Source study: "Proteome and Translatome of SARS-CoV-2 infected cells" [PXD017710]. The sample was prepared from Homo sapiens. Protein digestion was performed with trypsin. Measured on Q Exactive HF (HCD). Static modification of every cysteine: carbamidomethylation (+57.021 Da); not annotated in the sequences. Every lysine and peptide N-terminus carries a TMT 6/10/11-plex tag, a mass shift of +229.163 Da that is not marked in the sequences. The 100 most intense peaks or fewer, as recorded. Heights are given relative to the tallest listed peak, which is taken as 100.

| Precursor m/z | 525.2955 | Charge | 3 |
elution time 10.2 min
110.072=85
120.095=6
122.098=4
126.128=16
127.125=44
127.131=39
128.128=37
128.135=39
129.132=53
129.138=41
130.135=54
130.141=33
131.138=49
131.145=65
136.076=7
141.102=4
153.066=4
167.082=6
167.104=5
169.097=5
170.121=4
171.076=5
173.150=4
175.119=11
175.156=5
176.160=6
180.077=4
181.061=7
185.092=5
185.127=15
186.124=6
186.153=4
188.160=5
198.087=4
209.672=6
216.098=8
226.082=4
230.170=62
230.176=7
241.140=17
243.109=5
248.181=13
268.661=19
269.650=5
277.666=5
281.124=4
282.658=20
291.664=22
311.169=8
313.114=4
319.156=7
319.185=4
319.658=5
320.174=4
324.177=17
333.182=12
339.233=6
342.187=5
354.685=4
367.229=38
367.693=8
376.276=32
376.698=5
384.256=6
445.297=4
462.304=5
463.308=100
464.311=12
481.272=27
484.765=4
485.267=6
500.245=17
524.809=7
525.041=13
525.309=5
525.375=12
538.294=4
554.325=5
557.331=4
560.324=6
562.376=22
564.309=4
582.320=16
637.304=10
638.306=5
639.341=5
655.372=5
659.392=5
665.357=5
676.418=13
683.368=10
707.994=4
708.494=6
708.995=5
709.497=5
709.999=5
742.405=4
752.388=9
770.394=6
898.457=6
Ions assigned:
376.276,y1 +K
463.308,y2 +S
562.376,y3 +V
676.418,y4 +N
367.229,b1 +H
481.272,b2 +N
241.140,b2 2+
582.320,b3 +T
291.664,b3 2+
683.368,b4 +T
342.187,b4 2+
770.394,b5 +S
898.457,b6 +Q
445.297,y2-H2O
659.392,y4-NH3
564.309,b3-H2O
282.658,b3-H2O 2+
665.357,b4-H2O
333.182,b4-H2O 2+
752.388,b5-H2O
376.698,b5-H2O 2+
339.233,a1
554.325,a3
655.372,a4
742.405,a5
198.087,int(NT-H2O)
216.098,int(NT)
243.109,int(QN)
110.072,immonium H
230.170,whole tag
126.128,tag reporter
127.125,tag reporter
127.131,tag reporter
128.128,tag reporter
128.135,tag reporter
129.132,tag reporter
129.138,tag reporter
130.135,tag reporter
130.141,tag reporter
131.138,tag reporter
131.145,tag reporter
464.311,y2 13C
Potential peptides:
1) HNTTSQNVSK | secure
PTMs: only the fixed ones
Molecular formula: C60[13C]8H114N18[15N]2O22
Calculated mass: 1572.8626 Da
Cleavages seen: 9 of 9
From protein: RNA-binding protein 33 (RBM33, Q96EV2)
Taxon: Homo sapiens
Order not fixed by the main ion series: none